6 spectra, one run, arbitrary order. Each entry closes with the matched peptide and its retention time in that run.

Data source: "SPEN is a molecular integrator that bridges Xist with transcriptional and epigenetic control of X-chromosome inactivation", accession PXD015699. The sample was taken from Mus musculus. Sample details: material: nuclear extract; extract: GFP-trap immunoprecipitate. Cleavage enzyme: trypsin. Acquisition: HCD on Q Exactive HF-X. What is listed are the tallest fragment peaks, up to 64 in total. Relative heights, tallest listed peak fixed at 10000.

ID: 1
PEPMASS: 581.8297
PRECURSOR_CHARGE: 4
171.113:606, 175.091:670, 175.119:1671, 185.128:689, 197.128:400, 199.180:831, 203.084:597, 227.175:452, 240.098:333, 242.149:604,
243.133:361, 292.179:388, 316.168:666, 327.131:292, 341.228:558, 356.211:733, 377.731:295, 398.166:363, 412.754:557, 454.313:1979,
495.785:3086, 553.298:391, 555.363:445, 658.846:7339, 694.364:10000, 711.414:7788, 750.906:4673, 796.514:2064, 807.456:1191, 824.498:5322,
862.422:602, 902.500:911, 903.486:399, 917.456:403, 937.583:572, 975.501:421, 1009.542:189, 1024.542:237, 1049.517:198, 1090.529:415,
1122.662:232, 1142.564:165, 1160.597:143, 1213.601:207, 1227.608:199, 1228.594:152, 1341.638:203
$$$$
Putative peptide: RLALEQLLAGGPDAWAAFLRR
Probability: 99%
Labelled peaks: 175.119 = y1, 185.128 = int LA, 199.180 = int LL-CO, 227.175 = int LL, 242.149 = int QL, 243.133 = int LE, 292.179 = b5 2+, 327.131 = int GGPD, 341.228 = b3, 356.211 = b6 2+, 412.754 = b7 2+, 454.313 = b4, 495.785 = y8 2+, 553.298 = y9 2+, 658.846 = y12 2+, 694.364 = y13 2+, 711.414 = b6, 750.906 = y14 2+, 807.456 = y15 2+, 824.498 = b7, 902.500 = y7-NH3, 937.583 = b8, 1122.662 = b11
RT (min): 92.9

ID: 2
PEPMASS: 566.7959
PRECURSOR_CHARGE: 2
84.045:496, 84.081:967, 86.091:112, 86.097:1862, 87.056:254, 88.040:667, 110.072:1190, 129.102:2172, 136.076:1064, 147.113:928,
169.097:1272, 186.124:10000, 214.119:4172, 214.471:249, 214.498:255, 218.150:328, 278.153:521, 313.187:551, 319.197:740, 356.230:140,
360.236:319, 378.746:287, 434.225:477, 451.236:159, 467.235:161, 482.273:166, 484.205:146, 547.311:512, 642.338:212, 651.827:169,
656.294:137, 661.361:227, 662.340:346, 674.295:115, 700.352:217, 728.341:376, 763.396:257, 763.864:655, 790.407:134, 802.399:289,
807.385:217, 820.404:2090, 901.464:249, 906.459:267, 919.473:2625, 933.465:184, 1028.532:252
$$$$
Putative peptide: NVVGTDLDTAK
Probability: 99%
Labelled peaks: 84.081 = Imm-K-NH3, 86.097 = Imm-L/I, 87.056 = a1, 88.040 = Imm-D, 129.102 = y1-H2O, 147.113 = y1, 186.124 = a2, 214.119 = b2, 218.150 = y2, 313.187 = b3, 319.197 = y3, 434.225 = y4, 451.236 = y9-H2O 2+, 547.311 = y5, 662.340 = y6, 802.399 = y8-H2O, 820.404 = y8, 901.464 = y9-H2O, 919.473 = y9
RT (min): 35.8

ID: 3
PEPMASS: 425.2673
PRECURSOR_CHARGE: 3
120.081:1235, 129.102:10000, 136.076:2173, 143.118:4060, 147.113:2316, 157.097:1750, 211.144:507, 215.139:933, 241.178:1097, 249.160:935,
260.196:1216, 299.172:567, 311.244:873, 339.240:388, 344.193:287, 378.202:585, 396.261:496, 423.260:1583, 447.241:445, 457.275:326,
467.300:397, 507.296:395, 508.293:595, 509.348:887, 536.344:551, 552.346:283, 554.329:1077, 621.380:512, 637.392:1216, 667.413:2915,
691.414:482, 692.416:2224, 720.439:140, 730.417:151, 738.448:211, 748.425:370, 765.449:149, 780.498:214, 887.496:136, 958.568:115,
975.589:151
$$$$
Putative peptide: GLKPIQTIYLK
Probability: 99%
Labelled peaks: 129.102 = y1-H2O, 136.076 = Imm-Y, 143.118 = a2, 147.113 = y1, 260.196 = y2, 339.240 = int LKP, 378.202 = int TIY, 396.261 = b4, 423.260 = y3, 467.300 = int KPIQ, 509.348 = b5, 536.344 = y4, 552.346 = y9 2+, 637.392 = parent 2+, 720.439 = b7-H2O, 738.448 = b7, 748.425 = y6-NH3, 765.449 = y6, 958.568 = y8-NH3, 975.589 = y8
RT (min): 46.5

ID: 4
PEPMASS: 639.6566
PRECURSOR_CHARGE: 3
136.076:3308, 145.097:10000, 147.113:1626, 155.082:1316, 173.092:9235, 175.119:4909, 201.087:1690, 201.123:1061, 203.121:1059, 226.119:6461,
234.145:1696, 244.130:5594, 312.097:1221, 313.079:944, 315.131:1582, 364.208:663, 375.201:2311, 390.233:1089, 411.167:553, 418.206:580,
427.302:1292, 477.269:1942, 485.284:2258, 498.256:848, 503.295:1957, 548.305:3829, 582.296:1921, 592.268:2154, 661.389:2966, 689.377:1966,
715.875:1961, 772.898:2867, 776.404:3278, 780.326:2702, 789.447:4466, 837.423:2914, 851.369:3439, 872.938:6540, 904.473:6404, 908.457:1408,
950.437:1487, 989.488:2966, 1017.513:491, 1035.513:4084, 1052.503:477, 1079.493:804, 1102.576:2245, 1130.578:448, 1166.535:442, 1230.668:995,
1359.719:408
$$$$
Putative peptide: TAAENAEKIEDELKAER
Probability: 99%
Labelled peaks: 145.097 = a2, 155.082 = b2-H2O, 173.092 = b2, 175.119 = y1, 201.087 = int AE, 226.119 = b3-H2O, 244.130 = b3, 315.131 = int AEN, 364.208 = y6-H2O 2+, 375.201 = y3, 485.284 = y4-H2O, 503.295 = y4, 582.296 = y15 3+, 715.875 = y12 2+, 772.898 = y13 2+, 837.423 = y14 2+, 872.938 = y15 2+, 908.457 = y16 2+, 989.488 = y8, 1102.576 = y9, 1230.668 = y10, 1359.719 = y11
Further peaks fit a co-eluting peptide: GSVMDGAIASGVSK, charge 2, m/z 639.82; its peaks: 147.113 = y1, 234.145 = y2, 390.233 = y4, 477.269 = y5, 548.305 = y6, 661.389 = y7, 789.447 = y9, 904.473 = y10, 1035.513 = y11
RT (min): 44.7

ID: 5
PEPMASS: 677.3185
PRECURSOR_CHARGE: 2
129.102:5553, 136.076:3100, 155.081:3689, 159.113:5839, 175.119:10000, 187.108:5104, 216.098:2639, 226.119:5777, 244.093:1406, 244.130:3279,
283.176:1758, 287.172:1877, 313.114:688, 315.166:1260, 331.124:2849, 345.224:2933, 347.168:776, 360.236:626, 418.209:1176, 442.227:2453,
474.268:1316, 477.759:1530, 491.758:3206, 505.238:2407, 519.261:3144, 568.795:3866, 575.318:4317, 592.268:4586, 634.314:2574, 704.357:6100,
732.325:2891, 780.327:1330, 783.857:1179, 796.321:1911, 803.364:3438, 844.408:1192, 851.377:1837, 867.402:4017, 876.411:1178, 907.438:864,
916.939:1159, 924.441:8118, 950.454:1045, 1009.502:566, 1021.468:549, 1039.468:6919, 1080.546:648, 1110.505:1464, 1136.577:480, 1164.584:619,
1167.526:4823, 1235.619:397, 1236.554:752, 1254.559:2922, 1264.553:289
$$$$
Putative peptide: VSGADGYETEGIR
Probability: 99%
Labelled peaks: 136.076 = Imm-Y, 159.113 = a2, 175.119 = y1, 187.108 = b2, 216.098 = int SGA, 226.119 = b3-H2O, 244.093 = int GAD, 244.130 = b3, 287.172 = a4, 315.166 = b4, 331.124 = int SGAD, 345.224 = y3, 474.268 = y4, 575.318 = y5, 704.357 = y6, 924.441 = y8, 1039.468 = y9, 1110.505 = y10, 1167.526 = y11, 1236.554 = y12-H2O, 1254.559 = y12
RT (min): 36.5

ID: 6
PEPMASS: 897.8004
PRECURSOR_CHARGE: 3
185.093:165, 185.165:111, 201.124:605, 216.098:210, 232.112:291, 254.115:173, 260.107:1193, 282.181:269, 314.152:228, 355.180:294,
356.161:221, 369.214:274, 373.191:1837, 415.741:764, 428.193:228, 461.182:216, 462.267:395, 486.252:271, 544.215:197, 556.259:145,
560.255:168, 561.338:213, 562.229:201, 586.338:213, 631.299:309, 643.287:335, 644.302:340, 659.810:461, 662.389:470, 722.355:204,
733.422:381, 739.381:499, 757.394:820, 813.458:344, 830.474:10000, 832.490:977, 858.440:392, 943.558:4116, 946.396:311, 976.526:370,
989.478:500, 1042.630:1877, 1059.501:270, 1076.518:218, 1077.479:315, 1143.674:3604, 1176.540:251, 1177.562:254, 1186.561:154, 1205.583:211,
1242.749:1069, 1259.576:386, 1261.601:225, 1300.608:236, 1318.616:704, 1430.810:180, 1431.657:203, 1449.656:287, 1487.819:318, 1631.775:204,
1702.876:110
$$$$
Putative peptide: QMLPSSITMSQGGMVTVIPATVVTSR
Probability: 99%
Labelled peaks: 185.093 = int PS, 201.124 = int SI, 216.098 = int SQ, 232.112 = a2, 260.107 = b2, 282.181 = int IPA, 355.180 = b3-H2O, 356.161 = b3-NH3, 369.214 = int PATV, 373.191 = b3, 415.741 = y8 2+, 462.267 = y4, 561.338 = y5, 644.302 = b6, 662.389 = y6, 733.422 = y7, 739.381 = b7-H2O, 757.394 = b7, 830.474 = y8, 858.440 = b8, 943.558 = y9, 989.478 = b9, 1042.630 = y10, 1076.518 = b10, 1143.674 = y11, 1186.561 = b11-H2O, 1242.749 = y12, 1261.601 = b12, 1300.608 = b13-H2O, 1318.616 = b13, 1430.810 = y14, 1431.657 = b14-H2O, 1449.656 = b14, 1487.819 = y15, 1631.775 = b16-H2O
RT (min): 88.4